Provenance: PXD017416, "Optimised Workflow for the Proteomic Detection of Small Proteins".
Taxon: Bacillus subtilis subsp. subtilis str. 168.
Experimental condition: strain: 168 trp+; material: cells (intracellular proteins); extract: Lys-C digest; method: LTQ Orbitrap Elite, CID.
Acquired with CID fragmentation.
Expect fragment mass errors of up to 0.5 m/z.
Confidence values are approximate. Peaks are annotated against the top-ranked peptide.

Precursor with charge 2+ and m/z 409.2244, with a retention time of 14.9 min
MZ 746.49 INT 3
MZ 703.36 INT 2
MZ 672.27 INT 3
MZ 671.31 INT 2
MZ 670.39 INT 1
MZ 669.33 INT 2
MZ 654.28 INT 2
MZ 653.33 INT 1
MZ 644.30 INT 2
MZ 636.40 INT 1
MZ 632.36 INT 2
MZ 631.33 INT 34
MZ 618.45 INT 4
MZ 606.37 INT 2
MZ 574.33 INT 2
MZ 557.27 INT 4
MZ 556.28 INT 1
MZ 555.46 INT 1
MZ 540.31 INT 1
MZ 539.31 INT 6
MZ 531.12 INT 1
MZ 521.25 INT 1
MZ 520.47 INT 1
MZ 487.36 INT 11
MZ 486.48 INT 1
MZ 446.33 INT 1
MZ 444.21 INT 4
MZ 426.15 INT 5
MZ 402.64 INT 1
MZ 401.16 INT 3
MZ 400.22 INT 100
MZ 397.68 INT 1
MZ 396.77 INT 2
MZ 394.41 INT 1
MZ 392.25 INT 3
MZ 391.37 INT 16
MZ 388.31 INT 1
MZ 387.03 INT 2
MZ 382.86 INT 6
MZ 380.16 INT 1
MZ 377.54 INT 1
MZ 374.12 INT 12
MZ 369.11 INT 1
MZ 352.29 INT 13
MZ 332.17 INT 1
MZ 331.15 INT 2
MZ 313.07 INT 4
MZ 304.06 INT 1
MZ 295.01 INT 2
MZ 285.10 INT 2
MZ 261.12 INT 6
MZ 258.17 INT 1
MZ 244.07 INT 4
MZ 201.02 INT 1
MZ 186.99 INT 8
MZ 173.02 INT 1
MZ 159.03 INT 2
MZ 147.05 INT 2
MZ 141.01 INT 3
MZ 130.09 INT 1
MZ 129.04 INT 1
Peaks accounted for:
y1	147.05
y2	261.12
y3	374.12
y4	487.36
y5	574.33
y6	631.33
y7	746.49
b2	186.99
b5	444.21
b7	671.31
b4-H2O	313.07
b5-H2O	426.15
b6-H2O	539.31
a2	159.03
precursor-H2O++	400.22
b6-H2O iso1	540.31
y6 iso1	632.36
Peptide: ADGSLINK
Confidence in the match: 99%
Formula: C34H60N10O13
Monoisotopic mass: 816.4341 Da
Error: +0.1 ppm
Bond coverage: 7 of 7
From protein: Uncharacterized protein YqeY (yqeY, P54464)
Species: Bacillus subtilis